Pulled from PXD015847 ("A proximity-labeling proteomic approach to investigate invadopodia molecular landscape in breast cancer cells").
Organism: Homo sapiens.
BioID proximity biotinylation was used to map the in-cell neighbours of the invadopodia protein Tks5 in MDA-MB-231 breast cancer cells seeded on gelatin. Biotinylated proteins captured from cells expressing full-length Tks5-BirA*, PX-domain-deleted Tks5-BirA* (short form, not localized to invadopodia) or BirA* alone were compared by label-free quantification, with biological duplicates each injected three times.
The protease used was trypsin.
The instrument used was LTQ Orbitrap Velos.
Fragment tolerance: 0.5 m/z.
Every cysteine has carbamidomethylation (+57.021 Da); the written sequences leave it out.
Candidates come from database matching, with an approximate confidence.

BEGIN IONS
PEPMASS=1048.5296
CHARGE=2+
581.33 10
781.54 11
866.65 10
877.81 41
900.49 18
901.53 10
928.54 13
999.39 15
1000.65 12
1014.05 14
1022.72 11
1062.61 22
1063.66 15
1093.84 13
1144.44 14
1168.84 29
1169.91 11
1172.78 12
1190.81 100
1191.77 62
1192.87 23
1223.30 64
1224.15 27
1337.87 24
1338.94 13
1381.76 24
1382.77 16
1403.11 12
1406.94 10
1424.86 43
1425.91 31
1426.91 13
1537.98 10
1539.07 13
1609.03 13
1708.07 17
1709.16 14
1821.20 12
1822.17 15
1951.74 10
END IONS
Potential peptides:
  VQDSEISFPAGVEVQVLEK with a sodium ion in place of a proton (+21.982 Da) (unlocalised), very likely, 90%
From protein: SH3 and PX domain-containing protein 2A (SH3PXD2A, Q5TCZ1)
Residues: 854-872
Organism: Homo sapiens
Labelled peaks: y11+ at 1190.81, y11+ iso1 at 1191.77, y13+ at 1424.86, y16++ at 877.81, y13+ iso1 at 1425.91, y12+ at 1337.87, b13+ at 1381.76, b16+ at 1708.07, b13+ iso1 at 1382.77, y18++ at 999.39, b16+ iso1 at 1709.16, y10+ at 1093.84, b15+ at 1609.03, y12+ iso1 at 1338.94, y11-H2O+ at 1172.78, y9+ at 1022.72, y14+ at 1537.98, y7+ at 866.65, y13-H2O+ at 1406.94